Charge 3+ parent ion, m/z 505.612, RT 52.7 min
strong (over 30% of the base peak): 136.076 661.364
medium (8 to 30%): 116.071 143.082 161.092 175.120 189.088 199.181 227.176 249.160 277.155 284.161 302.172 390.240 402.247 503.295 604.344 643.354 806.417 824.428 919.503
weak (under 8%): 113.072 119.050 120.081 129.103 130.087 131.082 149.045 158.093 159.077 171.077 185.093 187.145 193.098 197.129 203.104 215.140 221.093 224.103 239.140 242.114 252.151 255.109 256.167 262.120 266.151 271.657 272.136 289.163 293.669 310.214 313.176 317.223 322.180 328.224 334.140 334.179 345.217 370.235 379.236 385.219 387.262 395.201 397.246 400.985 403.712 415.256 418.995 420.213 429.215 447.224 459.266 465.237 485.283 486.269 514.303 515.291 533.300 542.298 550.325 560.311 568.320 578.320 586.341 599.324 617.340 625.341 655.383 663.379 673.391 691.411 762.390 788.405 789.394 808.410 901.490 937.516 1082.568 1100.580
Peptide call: STLLYLYGTTLNR
Conf.: 99%
Elemental formula: C69H111N17O21
Monoisotopic mass: 1513.8140 Da
Intensity explained: 81%
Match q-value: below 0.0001
Species: Gibberella zeae
Precursor neutral mass: 1513.814 Da
Matched peaks: 175.12 = y1; 289.16 = y2; 402.25 = y3; 503.30 = y4; 252.15 = y4^2+; 604.34 = y5; 661.36 = y6; 824.43 = y7; 937.52 = y8; 1100.58 = y9; 189.09 = b2; 302.17 = b3; 415.26 = b4; 578.32 = b5; 691.41 = b6; 158.09 = y1-NH3; 272.14 = y2-NH3; 385.22 = y3-NH3; 485.28 = y4-H2O; 486.27 = y4-NH3; 293.67 = y5-H2O^2+; 643.35 = y6-H2O; 322.18 = y6-H2O^2+; 806.42 = y7-H2O; 403.71 = y7-H2O^2+; 919.50 = y8-H2O; 1082.57 = y9-H2O; 171.08 = b2-H2O; 284.16 = b3-H2O; 397.25 = b4-H2O; 560.31 = b5-H2O; 673.39 = b6-H2O; 161.09 = a2; 387.26 = a4; 550.33 = a5; 131.08 = internal-GT-CO; 159.08 = internal-GT; 185.09 = internal-TT-H2O; 187.15 = internal-TL-CO; 193.10 = internal-YG-CO; 197.13 = internal-TL-H2O; 199.18 = internal-LL-CO; 203.10 = internal-TT; 215.14 = internal-TL; 221.09 = internal-YG; 227.18 = internal-LL; 249.16 = internal-LY-CO; 277.16 = internal-LY; 310.21 = internal-TLL-H2O; 328.22 = internal-TLL; 334.18 = internal-LYG; 390.24 = internal-LLY; 136.08 = imm Y

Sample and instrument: Species: Fusarium graminearum. Sample conditions: extract: stress granule-enriched fraction. Digest: trypsin. Measurements were performed with Q Exactive as the instrument.